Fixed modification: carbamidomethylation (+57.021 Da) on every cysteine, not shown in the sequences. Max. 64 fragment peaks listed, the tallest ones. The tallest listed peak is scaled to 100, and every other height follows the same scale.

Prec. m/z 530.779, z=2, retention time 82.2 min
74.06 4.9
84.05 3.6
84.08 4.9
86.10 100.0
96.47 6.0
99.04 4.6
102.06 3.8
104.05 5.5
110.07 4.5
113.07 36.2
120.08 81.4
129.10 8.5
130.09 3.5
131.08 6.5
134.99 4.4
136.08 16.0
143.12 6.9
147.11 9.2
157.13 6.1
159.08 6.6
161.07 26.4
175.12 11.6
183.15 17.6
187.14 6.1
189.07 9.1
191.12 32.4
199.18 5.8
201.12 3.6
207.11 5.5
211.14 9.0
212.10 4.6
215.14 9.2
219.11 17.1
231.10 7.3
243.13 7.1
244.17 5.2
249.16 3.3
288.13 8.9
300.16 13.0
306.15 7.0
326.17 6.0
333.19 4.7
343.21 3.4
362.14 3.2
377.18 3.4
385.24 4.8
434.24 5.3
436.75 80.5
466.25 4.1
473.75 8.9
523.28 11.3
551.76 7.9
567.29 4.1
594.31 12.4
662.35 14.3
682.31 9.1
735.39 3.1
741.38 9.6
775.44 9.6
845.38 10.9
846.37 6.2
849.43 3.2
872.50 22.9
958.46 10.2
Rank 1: GMPLDITWK (0.99)
Formula: C49H77N11O13S | Calculated mass: 1059.5423 Da | Cleavages seen: 6 of 8 | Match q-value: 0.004 | Cleavage: one end was not made by the enzyme | Order taken from the database: G1-M2, D5-I6
Assigned peaks: 147.11: y1, 333.19: y2, 434.24: y3, 662.35: y5, 775.44: y6, 872.50: y7, 436.75: y7++, 189.07: b2, 129.10: y1-H2O, 130.09: y1-NH3, 161.07: a2, 326.17: int. PLD, 74.06: imm. T, 84.08: imm. K-NH3, 86.10: imm. L/I, 104.05: imm. M

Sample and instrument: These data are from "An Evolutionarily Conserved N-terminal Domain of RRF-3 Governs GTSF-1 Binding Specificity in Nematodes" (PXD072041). Species listed for the study: Caenorhabditis briggsae and Pristionchus pacificus. Recorded for this sample: material: whole animals (gravid adults); genotype: wild type; treatment: IgG control (rabbit IgG); time: adult; extract: immunoprecipitation. Cleavage enzyme: trypsin. Spectra were recorded on Q Exactive Plus using HCD fragmentation.